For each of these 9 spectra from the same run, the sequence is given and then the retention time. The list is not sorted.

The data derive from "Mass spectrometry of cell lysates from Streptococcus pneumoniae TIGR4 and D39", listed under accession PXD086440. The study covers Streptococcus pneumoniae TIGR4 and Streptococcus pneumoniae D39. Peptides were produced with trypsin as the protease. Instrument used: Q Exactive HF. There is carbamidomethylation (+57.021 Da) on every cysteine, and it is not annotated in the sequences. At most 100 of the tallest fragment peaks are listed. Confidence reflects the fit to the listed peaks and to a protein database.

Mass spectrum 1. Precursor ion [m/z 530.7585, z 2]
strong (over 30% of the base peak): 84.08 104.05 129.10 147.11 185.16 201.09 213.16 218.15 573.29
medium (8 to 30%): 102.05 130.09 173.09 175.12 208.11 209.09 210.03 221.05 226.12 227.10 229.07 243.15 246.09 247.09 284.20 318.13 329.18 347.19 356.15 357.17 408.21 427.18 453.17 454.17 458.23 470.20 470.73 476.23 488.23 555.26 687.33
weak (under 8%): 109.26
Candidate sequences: {"MNKNPEEAK": 0.99}
Labelled peaks:
- 147.11: y(1)
- 218.15: y(2)
- 347.19: y(3)
- 476.23: y(4)
- 573.29: y(5)
- 687.33: y(6)
- 246.09: b(2)
- 488.23: b(4)
- 129.10: y(1)-H2O
- 130.09: y(1)-NH3
- 329.18: y(3)-H2O
- 356.15: int(PEE)
- 427.18: int(PEEA)
- 84.08: immonium K-NH3
- 102.05: immonium E
- 104.05: immonium M
RT (min): 29.0

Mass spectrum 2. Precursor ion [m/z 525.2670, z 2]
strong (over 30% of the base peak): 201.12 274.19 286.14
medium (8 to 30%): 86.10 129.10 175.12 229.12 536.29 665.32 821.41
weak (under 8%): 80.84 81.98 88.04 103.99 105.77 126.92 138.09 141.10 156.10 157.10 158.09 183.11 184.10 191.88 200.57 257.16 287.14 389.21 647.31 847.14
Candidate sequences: {"DLGVEFDVR": 0.99}
Labelled peaks:
- 175.12: y(1)
- 274.19: y(2)
- 389.21: y(3)
- 536.29: y(4)
- 665.32: y(5)
- 821.41: y(7)
- 229.12: b(2)
- 286.14: b(3)
- 158.09: y(1)-NH3
- 257.16: y(2)-NH3
- 647.31: y(5)-H2O
- 88.04: a(1)
- 201.12: a(2)
- 129.10: int(GV-CO)
- 157.10: int(GV)
- 86.10: immonium L/I
RT (min): 64.1

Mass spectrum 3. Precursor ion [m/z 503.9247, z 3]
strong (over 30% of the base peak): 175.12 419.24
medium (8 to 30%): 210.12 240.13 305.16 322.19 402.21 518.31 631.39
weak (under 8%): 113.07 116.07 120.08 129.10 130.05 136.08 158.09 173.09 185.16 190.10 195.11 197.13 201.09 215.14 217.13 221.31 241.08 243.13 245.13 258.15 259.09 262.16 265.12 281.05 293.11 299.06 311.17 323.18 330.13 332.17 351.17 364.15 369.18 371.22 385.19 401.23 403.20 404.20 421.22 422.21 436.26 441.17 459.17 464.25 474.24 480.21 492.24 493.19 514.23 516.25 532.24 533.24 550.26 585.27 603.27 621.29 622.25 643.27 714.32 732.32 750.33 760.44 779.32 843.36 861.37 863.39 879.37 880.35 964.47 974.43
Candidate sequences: {"EKYEAEELVPFR": 0.99}
Labelled peaks:
- 175.12: y(1)
- 322.19: y(2)
- 419.24: y(3)
- 210.12: y(3)^2
- 518.31: y(4)
- 631.39: y(5)
- 760.44: y(6)
- 258.15: b(2)
- 550.26: b(4)
- 621.29: b(5)
- 750.33: b(6)
- 879.37: b(7)
- 158.09: y(1)-NH3
- 305.16: y(2)-NH3
- 401.23: y(3)-H2O
- 402.21: y(3)-NH3
- 240.13: b(2)-H2O
- 403.20: b(3)-H2O
- 532.24: b(4)-H2O
- 603.27: b(5)-H2O
- 732.32: b(6)-H2O
- 861.37: b(7)-H2O
- 173.09: int(EA-CO)
- 197.13: int(VP)
- 201.09: int(EA)
- 215.14: int(EL-CO)
- 217.13: int(PF-CO)
- 241.08: int(EE-H2O)
- 243.13: int(EL)
- 245.13: int(PF)
- 259.09: int(EE)
- 265.12: int(YE-CO)
- 293.11: int(YE)
- 330.13: int(EAE)
- 364.15: int(YEA)
- 459.17: int(EAEE)
- 120.08: immonium F
- 136.08: immonium Y
RT (min): 66.5

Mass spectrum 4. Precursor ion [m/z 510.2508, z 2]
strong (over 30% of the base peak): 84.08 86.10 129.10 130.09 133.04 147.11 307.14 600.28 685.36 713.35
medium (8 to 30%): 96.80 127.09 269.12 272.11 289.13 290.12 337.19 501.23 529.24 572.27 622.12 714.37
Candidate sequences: {"ERENAICK": 0.99}
Labelled peaks:
- 147.11: y(1)
- 307.14: y(2)
- 529.24: b(4)
- 600.28: b(5)
- 713.35: b(6)
- 129.10: y(1)-H2O
- 130.09: y(1)-NH3
- 289.13: y(2)-H2O
- 290.12: y(2)-NH3
- 269.12: b(2)-NH3
- 84.08: immonium K-NH3
- 86.10: immonium L/I
- 133.04: immonium C(cam)
RT (min): 29.7

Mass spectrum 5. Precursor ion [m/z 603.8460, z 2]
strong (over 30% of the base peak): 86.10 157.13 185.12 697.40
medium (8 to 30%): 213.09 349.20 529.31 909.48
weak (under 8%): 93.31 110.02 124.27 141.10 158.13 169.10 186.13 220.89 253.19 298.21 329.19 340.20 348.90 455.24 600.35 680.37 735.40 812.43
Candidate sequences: {"ALLPDPASLGPR": 0.99}
Labelled peaks:
- 329.19: y(3)
- 529.31: y(5)
- 600.35: y(6)
- 697.40: y(7)
- 349.20: y(7)^2
- 812.43: y(8)
- 909.48: y(9)
- 455.24: y(9)^2
- 298.21: b(3)
- 680.37: y(7)-NH3
- 340.20: y(7)-H2O^2
- 157.13: a(2)
- 141.10: int(PA-CO)
- 169.10: int(PA)
- 213.09: int(PD)
- 86.10: immonium L/I
RT (min): 67.5

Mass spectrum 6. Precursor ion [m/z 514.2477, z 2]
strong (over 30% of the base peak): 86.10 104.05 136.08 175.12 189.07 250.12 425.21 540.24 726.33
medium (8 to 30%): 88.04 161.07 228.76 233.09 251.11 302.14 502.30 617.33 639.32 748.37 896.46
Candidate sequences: {"MGLSVDYSR": 0.99}
Labelled peaks:
- 175.12: y(1)
- 425.21: y(3)
- 540.24: y(4)
- 639.32: y(5)
- 896.46: y(8)
- 189.07: b(2)
- 161.07: a(2)
- 251.11: int(YS)
- 86.10: immonium L/I
- 88.04: immonium D
- 104.05: immonium M
- 136.08: immonium Y
RT (min): 53.9

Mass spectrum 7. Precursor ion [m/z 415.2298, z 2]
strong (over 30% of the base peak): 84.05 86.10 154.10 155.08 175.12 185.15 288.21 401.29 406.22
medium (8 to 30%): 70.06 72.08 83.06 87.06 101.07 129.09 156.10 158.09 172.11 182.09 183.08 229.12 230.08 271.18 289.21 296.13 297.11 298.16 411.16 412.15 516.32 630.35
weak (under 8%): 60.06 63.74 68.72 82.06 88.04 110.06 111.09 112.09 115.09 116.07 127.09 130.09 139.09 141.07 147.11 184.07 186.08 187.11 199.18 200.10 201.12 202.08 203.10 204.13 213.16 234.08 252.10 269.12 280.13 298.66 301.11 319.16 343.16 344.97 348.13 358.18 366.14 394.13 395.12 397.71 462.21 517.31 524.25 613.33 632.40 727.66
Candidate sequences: {"QANDIIR": 0.99}
Labelled peaks:
- 175.12: y(1)
- 288.21: y(2)
- 401.29: y(3)
- 516.32: y(4)
- 630.35: y(5)
- 200.10: b(2)
- 158.09: y(1)-NH3
- 271.18: y(2)-NH3
- 613.33: y(5)-NH3
- 182.09: b(2)-H2O
- 183.08: b(2)-NH3
- 296.13: b(3)-H2O
- 297.11: b(3)-NH3
- 411.16: b(4)-H2O
- 412.15: b(4)-NH3
- 524.25: b(5)-H2O
- 101.07: a(1)
- 172.11: a(2)
- 406.22: prec-H2O^2
- 201.12: int(DI-CO)
- 202.08: int(ND-CO)
- 229.12: int(DI)
- 230.08: int(ND)
- 301.11: int(AND)
- 343.16: int(NDI)
- 86.10: immonium L/I
- 87.06: immonium N
- 88.04: immonium D
- 112.09: immonium R-NH3
RT (min): 39.8

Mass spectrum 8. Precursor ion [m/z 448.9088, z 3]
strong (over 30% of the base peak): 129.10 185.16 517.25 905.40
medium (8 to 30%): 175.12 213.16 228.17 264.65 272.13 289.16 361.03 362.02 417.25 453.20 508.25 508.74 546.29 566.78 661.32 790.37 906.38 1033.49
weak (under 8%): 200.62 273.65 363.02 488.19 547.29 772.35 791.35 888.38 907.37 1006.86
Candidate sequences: {"VLVKDEDEKNR": 0.99}
Labelled peaks:
- 175.12: y(1)
- 289.16: y(2)
- 417.25: y(3)
- 546.29: y(4)
- 273.65: y(4)^2
- 661.32: y(5)
- 790.37: y(6)
- 905.40: y(7)
- 453.20: y(7)^2
- 1033.49: y(8)
- 517.25: y(8)^2
- 566.78: y(9)^2
- 213.16: b(2)
- 272.13: y(2)-NH3
- 200.62: y(3)-NH3^2
- 264.65: y(4)-H2O^2
- 772.35: y(6)-H2O
- 888.38: y(7)-NH3
- 508.25: y(8)-H2O^2
- 508.74: y(8)-NH3^2
- 185.16: a(2)
- 228.17: int(VK)
RT (min): 34.0

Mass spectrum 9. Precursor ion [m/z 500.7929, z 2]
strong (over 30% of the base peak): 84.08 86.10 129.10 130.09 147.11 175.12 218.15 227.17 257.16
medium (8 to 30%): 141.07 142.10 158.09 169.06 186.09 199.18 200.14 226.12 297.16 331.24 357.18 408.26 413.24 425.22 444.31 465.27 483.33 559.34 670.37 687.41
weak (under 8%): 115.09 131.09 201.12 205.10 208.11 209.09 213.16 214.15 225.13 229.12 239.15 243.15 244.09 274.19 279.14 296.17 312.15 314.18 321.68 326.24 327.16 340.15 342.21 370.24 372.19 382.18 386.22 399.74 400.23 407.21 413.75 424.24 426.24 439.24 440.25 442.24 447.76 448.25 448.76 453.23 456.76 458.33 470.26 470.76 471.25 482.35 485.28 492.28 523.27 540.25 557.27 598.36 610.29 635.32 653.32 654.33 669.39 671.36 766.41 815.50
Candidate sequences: {"ANKQDLIAK": 0.99}
Labelled peaks:
- 147.11: y(1)
- 218.15: y(2)
- 331.24: y(3)
- 444.31: y(4)
- 559.34: y(5)
- 687.41: y(6)
- 815.50: y(7)
- 408.26: y(7)^2
- 465.27: y(8)^2
- 186.09: b(2)
- 314.18: b(3)
- 442.24: b(4)
- 557.27: b(5)
- 129.10: y(1)-H2O
- 130.09: y(1)-NH3
- 200.14: y(2)-H2O
- 201.12: y(2)-NH3
- 669.39: y(6)-H2O
- 670.37: y(6)-NH3
- 399.74: y(7)-NH3^2
- 456.76: y(8)-NH3^2
- 169.06: b(2)-NH3
- 296.17: b(3)-H2O
- 297.16: b(3)-NH3
- 424.24: b(4)-H2O
- 540.25: b(5)-NH3
- 653.32: b(6)-NH3
- 327.16: b(6)-NH3^2
- 766.41: b(7)-NH3
- 158.09: a(2)
- 492.28: prec-NH3^2
- 229.12: int(DL)
- 243.15: int(NK)
- 244.09: int(QD)
- 257.16: int(KQ)
- 342.21: int(DLI)
- 357.18: int(QDL)
- 372.19: int(KQD)
- 470.26: int(QDLI)
- 485.28: int(KQDL)
- 84.08: immonium K-NH3
- 86.10: immonium L/I
RT (min): 36.6